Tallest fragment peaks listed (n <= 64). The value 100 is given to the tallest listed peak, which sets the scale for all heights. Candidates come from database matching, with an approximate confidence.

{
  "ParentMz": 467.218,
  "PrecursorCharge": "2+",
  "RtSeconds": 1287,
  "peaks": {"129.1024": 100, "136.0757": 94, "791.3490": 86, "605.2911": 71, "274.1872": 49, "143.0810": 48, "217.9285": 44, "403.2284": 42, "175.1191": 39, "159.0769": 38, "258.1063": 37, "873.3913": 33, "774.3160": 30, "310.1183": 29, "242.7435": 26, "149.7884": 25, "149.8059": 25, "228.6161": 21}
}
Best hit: AADASDEVR
Certainty: very high, 99%
PTMs: none
Formula: C36H60N12O17
Calculated mass: 932.4199 Da
Cleavages seen: 6 of 8
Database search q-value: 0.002
Measured neutral mass: 932.421 Da
Ion assignments:
mz,ion
791.35,y7
605.29,y5
274.19,y2
143.08,b2
403.23,y3
175.12,y1
159.08,AS internal
258.11,b3
774.32,y7-NH3

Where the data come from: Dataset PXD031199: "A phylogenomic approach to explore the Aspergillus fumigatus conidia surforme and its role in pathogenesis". Recorded for this sample: material: conidial surface peptides (trypsin shaving); medium: potato dextrose agar. The digestion used trypsin. Spectrometer: Q Exactive HF.